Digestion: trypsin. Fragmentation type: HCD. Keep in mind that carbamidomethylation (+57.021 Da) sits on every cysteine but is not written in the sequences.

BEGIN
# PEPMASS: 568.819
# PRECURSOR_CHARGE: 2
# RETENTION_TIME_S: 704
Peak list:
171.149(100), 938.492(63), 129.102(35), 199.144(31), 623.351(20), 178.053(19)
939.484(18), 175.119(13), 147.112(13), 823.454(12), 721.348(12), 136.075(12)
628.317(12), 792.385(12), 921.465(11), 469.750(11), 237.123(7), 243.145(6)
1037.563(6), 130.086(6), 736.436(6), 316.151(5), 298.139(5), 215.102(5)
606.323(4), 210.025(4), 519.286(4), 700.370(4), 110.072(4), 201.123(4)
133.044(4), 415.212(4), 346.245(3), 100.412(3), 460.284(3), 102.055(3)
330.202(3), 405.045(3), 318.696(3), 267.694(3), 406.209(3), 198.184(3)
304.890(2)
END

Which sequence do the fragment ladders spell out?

The precursor appears at m/z 568.819 with charge 2+; its neutral mass is 1135.623 Da.

y ions in order from the C-terminus, measured from water plus a proton (19.018):
y1 147.112: +128.094 = K
y3 346.245: +199.133 = possibly A + K
y4 460.284: +114.039 = N
y5 623.351: +163.067 = Y
y6 736.436: +113.085 = L/I
y8 938.492: +202.056 = possibly D + S
y9 1037.563: +99.071 = V
MH+ exceeds the last y ion by 99.07, corresponding to V

Result: VV{202.056}LYN{199.133}K, incomplete where a mass is shown. L = Leu or Ile.

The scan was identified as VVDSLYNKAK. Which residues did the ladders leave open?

Gap 202.056 -> DS (202.059)
Gap 199.133 -> KA (199.132)
Peptide mass: 1135.624 Da (calculated).

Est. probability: 0.99
Labelled peaks:
ion	m/z
y1-H2O	129.10
y1-NH3	130.09
immonium Y	136.08
y1	147.11
a2	171.15
b2	199.14
y2-NH3	201.12
int VD	215.10
int NK	243.15
int DSL-H2O	298.14
int DSL	316.15
y3	346.25
int YNK	406.21
y4	460.28
y8++	469.75
y9++	519.29
y5-NH3	606.32
y5	623.35
y6	736.44
y8-NH3	921.47
y8	938.49
y9	1037.56